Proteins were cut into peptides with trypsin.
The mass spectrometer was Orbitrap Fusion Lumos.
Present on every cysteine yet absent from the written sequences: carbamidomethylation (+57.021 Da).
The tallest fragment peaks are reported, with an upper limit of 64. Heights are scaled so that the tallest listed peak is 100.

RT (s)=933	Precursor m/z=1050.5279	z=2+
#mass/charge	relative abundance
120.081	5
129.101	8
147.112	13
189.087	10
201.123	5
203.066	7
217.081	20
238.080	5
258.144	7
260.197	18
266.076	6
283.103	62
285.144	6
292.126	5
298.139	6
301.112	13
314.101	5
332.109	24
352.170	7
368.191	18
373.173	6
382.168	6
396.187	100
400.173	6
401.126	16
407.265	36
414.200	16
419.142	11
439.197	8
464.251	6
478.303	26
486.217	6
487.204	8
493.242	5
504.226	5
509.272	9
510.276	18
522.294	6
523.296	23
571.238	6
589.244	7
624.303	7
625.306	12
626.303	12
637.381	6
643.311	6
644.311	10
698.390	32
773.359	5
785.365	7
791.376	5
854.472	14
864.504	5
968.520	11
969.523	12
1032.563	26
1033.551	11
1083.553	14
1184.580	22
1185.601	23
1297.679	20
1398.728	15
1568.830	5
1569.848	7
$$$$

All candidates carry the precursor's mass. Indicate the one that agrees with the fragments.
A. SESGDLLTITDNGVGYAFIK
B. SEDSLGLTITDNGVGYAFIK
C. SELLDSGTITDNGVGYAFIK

B
b and y ions matched in the spectrum: 13 for A, 16 for B and 12 for C.

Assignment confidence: near certain
Labelled peaks:
120.081	Imm-F
129.101	y(1)-H2O
147.112	y(1)
189.087	a(2)
217.081	b(2)
258.144	int SLG
260.197	y(2)
314.101	b(3)-H2O
332.109	b(3)
373.173	int DSLG
401.126	b(4)-H2O
407.265	y(3)
419.142	b(4)
439.197	int GYAF
478.303	y(4)
571.238	b(6)-H2O
589.244	b(6)
698.390	y(6)
785.365	b(8)-H2O
854.472	y(8)
968.520	y(9)
969.523	y(9) 13C
1083.553	y(10)
1184.580	y(11)
1297.679	y(12)
1398.728	y(13)
1568.830	y(15)